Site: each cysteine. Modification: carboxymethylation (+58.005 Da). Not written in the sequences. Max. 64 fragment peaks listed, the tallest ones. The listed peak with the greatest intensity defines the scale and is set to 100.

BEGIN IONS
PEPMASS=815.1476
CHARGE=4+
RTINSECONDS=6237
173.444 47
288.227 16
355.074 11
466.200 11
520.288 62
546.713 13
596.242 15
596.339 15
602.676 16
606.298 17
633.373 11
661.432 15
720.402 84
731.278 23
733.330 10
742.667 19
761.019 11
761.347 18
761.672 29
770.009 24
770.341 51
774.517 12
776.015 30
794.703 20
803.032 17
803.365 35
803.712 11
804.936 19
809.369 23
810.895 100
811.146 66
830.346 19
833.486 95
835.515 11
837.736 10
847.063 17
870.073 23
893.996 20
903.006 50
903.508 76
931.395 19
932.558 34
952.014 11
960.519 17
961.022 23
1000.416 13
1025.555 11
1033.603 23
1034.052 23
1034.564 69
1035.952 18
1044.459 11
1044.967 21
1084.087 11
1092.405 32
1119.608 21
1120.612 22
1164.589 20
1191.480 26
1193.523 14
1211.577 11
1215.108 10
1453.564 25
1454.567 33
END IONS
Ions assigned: 520.288 -> y4; 633.373 -> y5 +L; 720.402 -> y6 +S; 833.486 -> y7 +I; 932.558 -> y8 +V; 1033.603 -> y9 +T; 903.006 -> y16^2+; 960.519 -> y17^2+ +D; 1034.052 -> y18^2+ +F; 731.278 -> b6; 830.346 -> b7 +V; 931.395 -> b8 +T; 466.200 -> b8^2+; 1092.405 -> b9 +C; 546.713 -> b9^2+; 1191.480 -> b10 +V; 596.242 -> b10^2+; 1453.564 -> b12 +FD; 1044.459 -> b18^2+; 776.015 -> b20^3+ +HT; 893.996 -> y16-H2O^2+; 952.014 -> y17-NH3^2+; 1035.952 -> b18-NH3^2+; 810.895 -> prec-NH3^4+; 811.146 -> prec-NH3^4+ isotope; 903.508 -> y16^2+ isotope; 961.022 -> y17^2+ isotope; 1044.967 -> b18^2+ isotope; 1454.567 -> b12 isotope
Match: SCRPNDVTCVFDPVHTISHTVISLPTFR 99%
Monoisotopic mass: 3256.5645 Da
Precursor mass error: -1.0 ppm
Share of listed intensity explained: 59%
Cleavages seen: 14 of 27
Protein: Fibulin-1 (FBLN1, P23142)
Residues: 580-607
Organism: Homo sapiens
Order not shown by the fragments: S1-D6, P13-S18, P25-R28

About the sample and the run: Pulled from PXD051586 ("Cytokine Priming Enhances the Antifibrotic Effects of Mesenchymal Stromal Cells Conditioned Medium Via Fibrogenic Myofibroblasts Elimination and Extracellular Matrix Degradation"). Organism: Homo sapiens. Recorded for this sample: strain: adipose-derived mesenchymal stromal cells; material: conditioned medium; treatment: none (resting); extract: proteins retained on 3 kDa filter. Digestion of the proteins employed trypsin. Spectrometer: Orbitrap Fusion.